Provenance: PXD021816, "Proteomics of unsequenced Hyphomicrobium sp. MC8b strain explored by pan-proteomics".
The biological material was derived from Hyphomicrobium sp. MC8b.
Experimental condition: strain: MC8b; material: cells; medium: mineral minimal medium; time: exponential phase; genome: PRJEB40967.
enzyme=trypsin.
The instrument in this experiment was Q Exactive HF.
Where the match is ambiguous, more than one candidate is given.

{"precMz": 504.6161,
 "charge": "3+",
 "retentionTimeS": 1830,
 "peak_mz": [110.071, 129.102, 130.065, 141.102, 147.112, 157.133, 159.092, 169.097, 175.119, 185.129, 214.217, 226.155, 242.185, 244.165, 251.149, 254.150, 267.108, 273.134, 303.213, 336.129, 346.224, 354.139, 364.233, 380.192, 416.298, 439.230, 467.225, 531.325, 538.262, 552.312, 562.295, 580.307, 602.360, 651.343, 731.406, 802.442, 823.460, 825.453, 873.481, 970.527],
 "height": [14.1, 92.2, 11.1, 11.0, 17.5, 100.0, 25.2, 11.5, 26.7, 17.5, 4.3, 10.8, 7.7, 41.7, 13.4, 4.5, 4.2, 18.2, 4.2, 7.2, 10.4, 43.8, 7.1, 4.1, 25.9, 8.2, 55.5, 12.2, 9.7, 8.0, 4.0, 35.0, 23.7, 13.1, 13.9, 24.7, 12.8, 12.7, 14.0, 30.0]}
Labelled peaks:
* 175.119 = y(1) +R
* 303.213 = y(2) +K
* 416.298 = y(3) +L
* 531.325 = y(4) +D
* 602.360 = y(5) +A
* 731.406 = y(6) +E
* 802.442 = y(7) +A
* 873.481 = y(8) +A
* 970.527 = y(9) +P
* 242.185 = b(2) +LK
* 159.092 = imm(W)
Possible identities:
1. LKNWPAAEADLKR - 99%
Modified residues: none
Error: +0.6 ppm
Bond coverage: 10 of 12
Protein: Tetratricopeptide repeat-containing protein (SAMN04488557_2848, A0A1I7NQG7)
Precursor neutral mass: 1510.826 Da
Order taken from the database: L1-K2, N3-W4